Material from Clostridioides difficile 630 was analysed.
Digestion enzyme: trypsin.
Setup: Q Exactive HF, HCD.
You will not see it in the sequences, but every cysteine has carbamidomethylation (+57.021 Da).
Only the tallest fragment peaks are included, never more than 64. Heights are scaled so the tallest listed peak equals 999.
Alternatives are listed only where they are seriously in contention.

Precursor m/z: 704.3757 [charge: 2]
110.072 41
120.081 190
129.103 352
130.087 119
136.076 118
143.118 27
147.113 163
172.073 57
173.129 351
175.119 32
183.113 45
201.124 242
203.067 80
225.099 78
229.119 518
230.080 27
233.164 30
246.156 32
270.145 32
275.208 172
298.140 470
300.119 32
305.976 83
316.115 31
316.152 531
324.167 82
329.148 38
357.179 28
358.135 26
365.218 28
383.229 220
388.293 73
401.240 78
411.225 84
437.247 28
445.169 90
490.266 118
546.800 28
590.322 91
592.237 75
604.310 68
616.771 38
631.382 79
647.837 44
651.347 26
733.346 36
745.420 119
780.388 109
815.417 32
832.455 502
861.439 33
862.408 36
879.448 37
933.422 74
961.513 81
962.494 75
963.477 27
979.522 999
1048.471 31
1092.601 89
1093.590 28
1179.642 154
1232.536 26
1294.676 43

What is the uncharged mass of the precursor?
1406.737 Da, found by subtracting 1.00728 from the m/z and multiplying the difference by 2.

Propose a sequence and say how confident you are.
  LDSIFSNNEIKK [high]

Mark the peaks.
120.081: imm F, 129.103: y1-H2O+, 130.087: y1-NH3+, 147.113: y1+, 201.124: a2+, 203.067: internal DS, 229.119: b2+, 275.208: y2+, 298.140: b3-H2O+, 316.152: b3+, 357.179: internal NEI, 358.135: internal NNE, 388.293: y3+, 411.225: b4-H2O+, 445.169: internal SNNE, 490.266: y8++, 590.322: y10++, 631.382: y5+, 647.837: y11++, 745.420: y6+, 832.455: y7+, 961.513: y8-H2O+, 962.494: y8-NH3+, 979.522: y8+, 1092.601: y9+, 1179.642: y10+, 1294.676: y11+

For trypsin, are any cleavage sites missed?
1; cleavage was missed after K11.